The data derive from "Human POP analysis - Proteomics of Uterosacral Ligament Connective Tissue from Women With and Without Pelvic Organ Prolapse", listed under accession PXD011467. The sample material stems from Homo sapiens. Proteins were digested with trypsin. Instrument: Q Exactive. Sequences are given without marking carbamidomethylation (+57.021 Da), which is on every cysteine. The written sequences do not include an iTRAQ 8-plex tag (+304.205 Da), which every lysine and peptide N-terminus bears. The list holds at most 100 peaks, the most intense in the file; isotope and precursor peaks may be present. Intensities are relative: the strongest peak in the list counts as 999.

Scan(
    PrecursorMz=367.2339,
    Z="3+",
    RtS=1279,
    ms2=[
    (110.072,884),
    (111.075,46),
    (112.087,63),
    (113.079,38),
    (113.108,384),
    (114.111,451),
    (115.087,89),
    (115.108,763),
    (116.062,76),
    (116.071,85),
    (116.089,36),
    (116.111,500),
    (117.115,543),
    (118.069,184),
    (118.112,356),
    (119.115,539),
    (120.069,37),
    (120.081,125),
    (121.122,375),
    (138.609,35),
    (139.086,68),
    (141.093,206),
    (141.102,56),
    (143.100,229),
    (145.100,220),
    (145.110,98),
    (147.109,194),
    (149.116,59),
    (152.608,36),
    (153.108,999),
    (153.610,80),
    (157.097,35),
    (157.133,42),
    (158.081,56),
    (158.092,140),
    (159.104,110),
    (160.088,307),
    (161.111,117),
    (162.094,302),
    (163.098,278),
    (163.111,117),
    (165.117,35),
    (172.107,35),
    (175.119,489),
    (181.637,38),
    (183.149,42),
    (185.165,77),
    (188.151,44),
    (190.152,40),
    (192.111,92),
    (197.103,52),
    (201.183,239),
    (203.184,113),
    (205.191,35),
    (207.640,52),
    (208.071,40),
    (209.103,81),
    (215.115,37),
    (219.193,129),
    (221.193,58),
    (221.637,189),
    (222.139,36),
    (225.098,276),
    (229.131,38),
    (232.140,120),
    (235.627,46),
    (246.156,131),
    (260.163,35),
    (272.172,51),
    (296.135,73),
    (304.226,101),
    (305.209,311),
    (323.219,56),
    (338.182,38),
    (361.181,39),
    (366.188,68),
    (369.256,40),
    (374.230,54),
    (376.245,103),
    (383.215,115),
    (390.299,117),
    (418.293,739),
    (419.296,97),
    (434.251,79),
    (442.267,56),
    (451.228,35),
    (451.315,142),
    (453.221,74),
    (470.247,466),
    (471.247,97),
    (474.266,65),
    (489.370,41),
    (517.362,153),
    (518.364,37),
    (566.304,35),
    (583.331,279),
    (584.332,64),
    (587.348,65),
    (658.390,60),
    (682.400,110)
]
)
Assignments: imm H = 110.072, imm H 13C = 111.075, imm R-NH3 = 112.087, reporter = 113.108, reporter = 114.111, reporter = 115.108, reporter = 116.111, reporter = 117.115, reporter = 118.112, reporter = 119.115, reporter = 121.122, y1-NH3 = 158.092, y1 = 175.119, y3 2+ = 192.111, y2-NH3 = 229.131, y4 2+ = 235.627, y2 = 246.156, internal-SHA = 296.135, internal-ISH = 338.182, y3 = 383.215, a1 = 390.299, b1 = 418.293, b1 13C = 419.296, y4-NH3 = 453.221, y4 = 470.247, y4 13C = 471.247, a2 = 489.370, b2 = 517.362, b2 13C = 518.364, y5-NH3 = 566.304, y5 = 583.331, y5 13C = 584.332, y6 = 682.400
Top hit: IVISHAR (firm)
Modifications: only the fixed ones; Molecular formula: C42[13C]7H86N15[15N]O12; Precursor error: -1.6 ppm; Backbone bonds with an ion: 6 of 6; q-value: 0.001; Protein: von Willebrand factor A domain-containing protein 1 (VWA1, Q6PCB0); Protein positions: 338-344; Order not fixed by the main ion series: none